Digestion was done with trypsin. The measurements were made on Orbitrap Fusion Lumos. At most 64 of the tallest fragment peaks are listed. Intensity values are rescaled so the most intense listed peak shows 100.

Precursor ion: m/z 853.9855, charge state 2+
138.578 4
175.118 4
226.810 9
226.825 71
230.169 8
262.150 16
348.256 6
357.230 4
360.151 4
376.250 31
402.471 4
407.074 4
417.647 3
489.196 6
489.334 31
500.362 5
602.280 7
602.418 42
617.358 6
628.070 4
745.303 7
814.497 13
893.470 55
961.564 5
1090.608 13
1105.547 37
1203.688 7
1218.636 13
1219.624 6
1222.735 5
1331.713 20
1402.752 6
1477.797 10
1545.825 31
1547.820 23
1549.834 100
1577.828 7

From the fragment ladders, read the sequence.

Neutral precursor mass: 1705.956 Da, from m/z 853.9855 at charge 2+.

From a start of water plus a proton (19.018), the y ions read from the C-terminal end:
y1 175.118: +156.100 = R
y2 262.150: +87.032 = S
y? 617.358: +355.208 = residues left unassigned
y? 893.470: +276.112 = tentatively E + F, order unknown
y? 1105.547: +212.077 = tentatively D + P, order unknown
y? 1218.636: +113.089 = L/I
y? 1331.713: +113.077 = L/I
The gap from the last y ion to the whole peptide (MH+) is 375.25, which corresponds to A with the terminal +304.21

The b series is read from the N-terminus and starts from a proton (1.007):
b1 376.250: +375.243 = A with the terminal +304.21
b2 489.334: +113.084 = L/I
b3 602.418: +113.084 = L/I
b5 814.497: +212.079 = tentatively D + P, order unknown
b6 961.564: +147.067 = F
b7 1090.608: +129.044 = E
b8 1203.688: +113.080 = L/I

Between the cleavages of b 1203.688 and y 262.150, by the precursor mass: 242.13 = tentatively E + L/I, order unknown

Combined: [TMTpro]-ALL<212.079>FEL<242.13>SR. These steps give only the mass of each gap. Mass does not tell L from I, so L stands for either.

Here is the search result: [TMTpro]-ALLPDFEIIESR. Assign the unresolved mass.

PD accounts for the 212.079 gap (calc. 212.080).
IE accounts for the 242.13 gap (calc. 242.127).
Total: 1705.958 Da calculated, 1705.956 Da from the precursor.

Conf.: very high
Fragment ions: 175.118 y1; 262.150 y2; 617.358 y5; 893.470 y7; 1105.547 y9; 1218.636 y10; 1331.713 y11; 376.250 b1; 489.334 b2; 602.418 b3; 814.497 b5; 961.564 b6; 1090.608 b7; 1203.688 b8; 348.256 a1; 360.151 internal-PDF; 489.196 internal-PDFE; 602.280 internal-PDFEI